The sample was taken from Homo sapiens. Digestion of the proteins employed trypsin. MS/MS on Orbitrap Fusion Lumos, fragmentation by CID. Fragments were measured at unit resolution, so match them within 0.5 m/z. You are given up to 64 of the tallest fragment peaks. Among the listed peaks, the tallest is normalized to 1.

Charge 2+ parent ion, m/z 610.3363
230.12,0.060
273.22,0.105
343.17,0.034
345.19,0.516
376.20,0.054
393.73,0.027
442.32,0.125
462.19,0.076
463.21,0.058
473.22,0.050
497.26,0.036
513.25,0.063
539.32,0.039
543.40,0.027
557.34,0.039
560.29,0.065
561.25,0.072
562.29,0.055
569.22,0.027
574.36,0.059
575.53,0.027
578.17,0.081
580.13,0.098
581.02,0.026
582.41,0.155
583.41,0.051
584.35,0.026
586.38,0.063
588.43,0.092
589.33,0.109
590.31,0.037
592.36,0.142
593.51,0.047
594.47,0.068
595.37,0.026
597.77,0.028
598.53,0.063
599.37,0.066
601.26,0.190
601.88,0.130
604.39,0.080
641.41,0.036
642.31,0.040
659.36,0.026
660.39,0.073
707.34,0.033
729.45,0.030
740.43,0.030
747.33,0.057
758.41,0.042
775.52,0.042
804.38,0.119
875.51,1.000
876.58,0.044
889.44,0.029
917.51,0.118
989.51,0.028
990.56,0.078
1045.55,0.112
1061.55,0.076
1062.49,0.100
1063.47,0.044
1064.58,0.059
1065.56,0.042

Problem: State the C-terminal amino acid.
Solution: Arginine [R].

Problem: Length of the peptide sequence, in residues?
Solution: The peptide has 9 residues.

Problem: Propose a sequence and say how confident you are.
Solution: [TMT6plex]-DPAFSGLQR
Confidence: firm

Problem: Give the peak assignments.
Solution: 473.22 is y4; 560.29 is y5; 707.34 is y6; 875.51 is y8; 345.19 is b1; 442.32 is b2; 513.25 is b3; 660.39 is b4; 747.33 is b5; 804.38 is b6; 917.51 is b7; 1045.55 is b8; 642.31 is b4-18; 729.45 is b5-18; 601.26 is parent-18(2+); 876.58 is y8 iso1

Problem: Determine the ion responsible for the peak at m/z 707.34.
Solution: Ion y6 is the peak at m/z 707.34: the last 6 residues (FSGLQR), charge 1+.

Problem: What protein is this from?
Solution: Endonuclease V (ENDOV, Q8N8Q3), residues 39 to 47.